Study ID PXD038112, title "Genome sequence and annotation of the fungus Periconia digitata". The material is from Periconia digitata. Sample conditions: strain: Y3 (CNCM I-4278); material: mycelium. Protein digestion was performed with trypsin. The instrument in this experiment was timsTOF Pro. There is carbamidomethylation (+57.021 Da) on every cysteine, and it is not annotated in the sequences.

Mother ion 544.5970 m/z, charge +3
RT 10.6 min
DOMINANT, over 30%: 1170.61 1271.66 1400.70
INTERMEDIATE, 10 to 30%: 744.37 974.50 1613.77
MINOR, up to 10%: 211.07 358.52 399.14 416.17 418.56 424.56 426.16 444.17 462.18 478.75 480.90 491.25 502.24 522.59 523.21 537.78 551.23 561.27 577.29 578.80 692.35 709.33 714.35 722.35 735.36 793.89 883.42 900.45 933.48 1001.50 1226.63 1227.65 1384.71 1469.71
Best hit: GSSETPVGSVSRPESR (90%)
Mods: none | Precursor error: -13.4 ppm | Bond coverage: 5 of 15 | Protein: MSP domain-containing protein (PDIGIT_LOCUS11296, A0A9W4ULH9) | Residues: 163-178 | Taxon: Periconia digitata | Residues whose order the peaks leave open: G1-S2, P6-V7, G8-R16
Identified fragments: b5 = 462.18 | y9-H2O^2+ = 478.75 | y11-NH3^2+ = 577.29 | y14-H2O^2+ = 735.36 | y14^2+ = 744.37 | y8-NH3 = 900.45 | y9 = 974.50 | y11 = 1170.61 | y12 = 1271.66 | y13 = 1400.70